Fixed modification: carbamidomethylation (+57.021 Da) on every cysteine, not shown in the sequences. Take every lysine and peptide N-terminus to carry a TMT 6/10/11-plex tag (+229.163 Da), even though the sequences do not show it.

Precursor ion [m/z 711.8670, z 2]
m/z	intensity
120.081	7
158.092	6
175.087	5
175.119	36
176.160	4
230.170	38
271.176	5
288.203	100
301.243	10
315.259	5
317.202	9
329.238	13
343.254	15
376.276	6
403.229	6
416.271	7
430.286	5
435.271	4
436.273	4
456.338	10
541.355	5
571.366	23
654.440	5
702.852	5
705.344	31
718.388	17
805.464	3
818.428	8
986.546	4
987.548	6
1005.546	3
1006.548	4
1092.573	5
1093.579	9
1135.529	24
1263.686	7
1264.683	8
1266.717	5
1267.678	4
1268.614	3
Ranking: {"SICDLW(ox)DLR": "fairly confident"}
Mods: oxidation on W6
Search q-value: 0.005
Organism: Oceanidesulfovibrio marinus
Residues the ladder does not order: C3-D4
Explained peaks: {"y1": 175.119, "y2": 288.203, "y3": 403.229, "y5": 718.388, "b1": 317.202, "b2": 430.286, "b4": 705.344, "b5": 818.428, "b7": 1135.529, "y1-NH3": 158.092, "y2-NH3": 271.176, "intact tag": 230.170}

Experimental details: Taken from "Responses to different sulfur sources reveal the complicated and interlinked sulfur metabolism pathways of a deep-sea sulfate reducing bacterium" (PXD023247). In terms of species, the sample is from Oceanidesulfovibrio marinus. Sample conditions: run type: fraction series; strain: CS1; material: cells. Proteins were digested with trypsin. Instrument: Q Exactive Plus; fragmentation: HCD.